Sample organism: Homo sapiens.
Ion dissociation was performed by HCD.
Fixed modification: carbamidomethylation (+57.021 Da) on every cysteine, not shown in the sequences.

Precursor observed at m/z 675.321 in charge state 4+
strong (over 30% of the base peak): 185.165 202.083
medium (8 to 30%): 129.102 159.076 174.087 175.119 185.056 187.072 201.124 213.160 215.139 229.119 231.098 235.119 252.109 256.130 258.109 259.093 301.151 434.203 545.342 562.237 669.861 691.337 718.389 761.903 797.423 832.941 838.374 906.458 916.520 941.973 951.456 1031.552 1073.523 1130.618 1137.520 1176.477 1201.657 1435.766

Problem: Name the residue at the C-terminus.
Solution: R, arginine.

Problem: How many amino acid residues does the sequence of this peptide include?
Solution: Residue count: 26.

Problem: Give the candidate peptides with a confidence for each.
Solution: SNVEEADAAM[+15.9949]AASPHAVDGNTVELKR
Conf.: high, 99%

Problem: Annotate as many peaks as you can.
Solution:
mz,ion
175.119,y(1)
545.342,y(4)
916.520,y(8)
1031.552,y(9)
1130.618,y(10)
1201.657,y(11)
669.861,y(12)^2+
1435.766,y(13)
718.389,y(13)^2+
761.903,y(14)^2+
797.423,y(15)^2+
832.941,y(16)^2+
906.458,y(17)^2+
941.973,y(18)^2+
202.083,b(2)
301.151,b(3)
1176.477,b(12)
185.056,b(2)-NH3
174.087,a(2)
159.076,int. AS
187.072,int. AD
201.124,int. TV
229.119,int. VE
231.098,int. EE-CO
235.119,int. PH
256.130,int. ASP
258.109,int. ADA
259.093,int. EE

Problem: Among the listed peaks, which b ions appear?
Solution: b2, b3 and b12.

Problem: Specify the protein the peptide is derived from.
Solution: Heterogeneous nuclear ribonucleoprotein A0 (HNRNPA0, Q13151), residues 56 to 81.

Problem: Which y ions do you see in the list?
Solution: y1, y4, y8, y9, y10, y11, y12, y13, y14, y15, y16, y17 and y18.

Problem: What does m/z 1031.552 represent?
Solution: Peak at m/z 1031.552, assigned y(9): the last 9 residues (DGNTVELKR), charge 1+.